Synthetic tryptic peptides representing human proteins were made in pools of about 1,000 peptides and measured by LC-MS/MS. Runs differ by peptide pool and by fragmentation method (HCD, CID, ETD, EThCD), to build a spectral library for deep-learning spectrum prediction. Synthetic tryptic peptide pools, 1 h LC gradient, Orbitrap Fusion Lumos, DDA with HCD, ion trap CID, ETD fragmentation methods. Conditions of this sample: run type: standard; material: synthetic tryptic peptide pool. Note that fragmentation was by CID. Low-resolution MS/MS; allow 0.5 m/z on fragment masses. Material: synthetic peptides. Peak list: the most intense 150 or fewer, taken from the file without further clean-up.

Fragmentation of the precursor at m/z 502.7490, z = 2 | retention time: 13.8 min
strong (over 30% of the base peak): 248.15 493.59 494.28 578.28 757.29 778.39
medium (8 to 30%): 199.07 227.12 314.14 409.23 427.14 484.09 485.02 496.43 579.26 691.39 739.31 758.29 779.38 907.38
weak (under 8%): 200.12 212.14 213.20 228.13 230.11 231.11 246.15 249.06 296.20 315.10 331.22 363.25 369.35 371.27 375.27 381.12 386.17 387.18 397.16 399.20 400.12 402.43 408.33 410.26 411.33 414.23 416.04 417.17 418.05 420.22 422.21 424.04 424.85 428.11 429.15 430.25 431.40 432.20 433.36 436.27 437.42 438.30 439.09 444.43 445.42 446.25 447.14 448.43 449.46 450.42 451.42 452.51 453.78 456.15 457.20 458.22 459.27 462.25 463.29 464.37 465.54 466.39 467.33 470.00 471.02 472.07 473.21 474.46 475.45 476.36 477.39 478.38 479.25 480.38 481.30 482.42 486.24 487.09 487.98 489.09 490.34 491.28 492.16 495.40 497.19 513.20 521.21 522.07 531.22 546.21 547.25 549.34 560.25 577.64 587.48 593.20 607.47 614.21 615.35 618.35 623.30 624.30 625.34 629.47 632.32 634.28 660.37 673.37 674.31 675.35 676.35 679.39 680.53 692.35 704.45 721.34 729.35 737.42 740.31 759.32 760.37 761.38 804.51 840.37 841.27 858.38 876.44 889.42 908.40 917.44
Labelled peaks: y2+ +TK 248.15 | y3+ +D 363.25 | y5+ +GT 521.21 | y6+ +G 578.28 | y7+ +L 691.39 | y8+ +S 778.39 | y9+ +E 907.38 | b2+ +PE 227.12 | b3+ +S 314.14 | b4+ +L 427.14 | b5+ +G 484.09 | b8+ +GTD 757.29 | b9+ +T 858.38 | y2-H2O+ 230.11 | y4-H2O+ 446.25 | y6-H2O+ 560.25 | y7-H2O+ 673.37 | y8-H2O+ 760.37 | y9-H2O+ 889.42 | b3-H2O+ 296.20 | b4-H2O+ 409.23 | b7-H2O+ 624.30 | b8-H2O+ 739.31 | a2+ 199.07 | a4+ 399.20 | parent-H2O++ 493.59 | b4-H2O+ iso1 410.26 | b4+ iso1 428.11 | y5+ iso1 522.07 | y6+ iso1 579.26 | y7+ iso1 692.35 | b8-H2O+ iso1 740.31 | b8+ iso1 758.29 | y8+ iso1 779.38 | y9+ iso1 908.40
Interpretation: PESLGGTDTK
Probability: 99%
Modifications: none; Elemental formula: C41H69N11O18; Calculated monoisotopic mass: 1003.4822 Da; Error: +1.2 ppm; Matched intensity: 63%; Backbone bonds with an ion: 8 of 9; Neutral mass: 1003.483 Da; Cleavage: one end was not made by the enzyme